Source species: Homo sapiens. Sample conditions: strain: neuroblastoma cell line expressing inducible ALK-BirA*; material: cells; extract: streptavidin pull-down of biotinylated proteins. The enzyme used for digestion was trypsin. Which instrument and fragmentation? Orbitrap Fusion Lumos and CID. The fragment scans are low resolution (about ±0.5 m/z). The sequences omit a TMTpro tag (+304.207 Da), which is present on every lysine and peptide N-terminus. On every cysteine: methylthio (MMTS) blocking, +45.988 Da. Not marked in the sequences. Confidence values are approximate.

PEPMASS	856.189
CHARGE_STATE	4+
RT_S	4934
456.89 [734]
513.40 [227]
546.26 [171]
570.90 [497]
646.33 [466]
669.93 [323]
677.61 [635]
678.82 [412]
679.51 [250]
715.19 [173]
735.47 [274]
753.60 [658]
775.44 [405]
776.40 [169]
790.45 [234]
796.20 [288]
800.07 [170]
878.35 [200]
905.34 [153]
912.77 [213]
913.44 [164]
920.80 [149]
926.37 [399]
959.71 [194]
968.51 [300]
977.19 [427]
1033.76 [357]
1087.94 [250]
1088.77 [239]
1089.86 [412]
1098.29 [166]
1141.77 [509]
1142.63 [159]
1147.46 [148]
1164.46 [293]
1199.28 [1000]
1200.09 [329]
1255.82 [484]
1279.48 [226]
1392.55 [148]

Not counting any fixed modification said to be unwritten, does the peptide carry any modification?
Negative.

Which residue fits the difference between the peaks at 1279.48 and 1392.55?
The difference is 113.07, which corresponds to leucine or isoleucine (L/I), residue mass 113.08.

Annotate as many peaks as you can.
y17++ 1199.28, b5++ 456.89, b14+++ 753.60, b12+++ 677.61, y16++ 1141.77, b7++ 570.90, y18++ 1255.82, b3 646.33, y13++ 977.19, b4 775.44, y20+++ 926.37, y14++ 1033.76, y9 1164.46, b15+++ 796.20, b10++ 735.47, y6 or b11-H2O++ 790.45, b6++ 513.40, y10 1279.48, b17+++ 878.35, b19+++ 959.71, b13+++ 715.19, y4 546.26, b4 13C 776.40, y15++ 1098.29, y12++ 913.44, y7 905.34, y9-NH3 1147.46, y11 1392.55

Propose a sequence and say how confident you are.
1. LVEEHLDSEIQKLDQMDEDELER | 0.99

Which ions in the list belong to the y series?
y4, y7, y9, y10, y11, y12, y13, y14, y15, y16, y17, y18 and y20.

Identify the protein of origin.
Thioredoxin domain-containing protein 9 (TXNDC9, O14530), residues 24 to 46.